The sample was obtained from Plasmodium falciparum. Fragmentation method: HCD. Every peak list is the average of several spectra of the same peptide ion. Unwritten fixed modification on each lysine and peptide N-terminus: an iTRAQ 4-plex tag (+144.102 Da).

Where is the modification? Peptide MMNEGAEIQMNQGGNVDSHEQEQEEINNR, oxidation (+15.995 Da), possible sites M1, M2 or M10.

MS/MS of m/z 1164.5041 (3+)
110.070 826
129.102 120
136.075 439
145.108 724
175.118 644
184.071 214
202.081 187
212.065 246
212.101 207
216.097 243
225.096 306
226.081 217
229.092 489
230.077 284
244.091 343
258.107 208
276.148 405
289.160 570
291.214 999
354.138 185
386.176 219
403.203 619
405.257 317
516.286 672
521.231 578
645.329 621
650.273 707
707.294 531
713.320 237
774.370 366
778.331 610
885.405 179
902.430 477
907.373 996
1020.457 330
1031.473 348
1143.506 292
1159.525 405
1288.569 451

The site is M10: MMNEGAEIQM(ox)NQGGNVDSHEQEQEEINNR. Modification at M10 explains b4 at 650.273, b6 at 778.331 and b7 at 907.373; modification at M2 does not. M10 accounts for b4 at 650.273, b6 at 778.331 and b7 at 907.373, which M1 cannot do.

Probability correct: 0.99
Fragment ions:
mz,ion
907.373,b7
110.070,H immonium
145.108,cleaved tag
650.273,b4
516.286,y4
175.118,y1
645.329,y5
403.203,y3
778.331,b6
521.231,b3
289.160,y2
707.294,b5
229.092,internal-NN
902.430,y7
1288.569,y10
276.148,b1
1159.525,y9
774.370,y6
1031.473,y8
244.091,internal-NE
1020.457,b8
225.096,internal-SH
216.097,internal-NE-CO
713.320,y11(2+)
386.176,y3-NH3
226.081,internal-NE-H2O
258.107,internal-EQ
354.138,internal-SHE
885.405,y7-NH3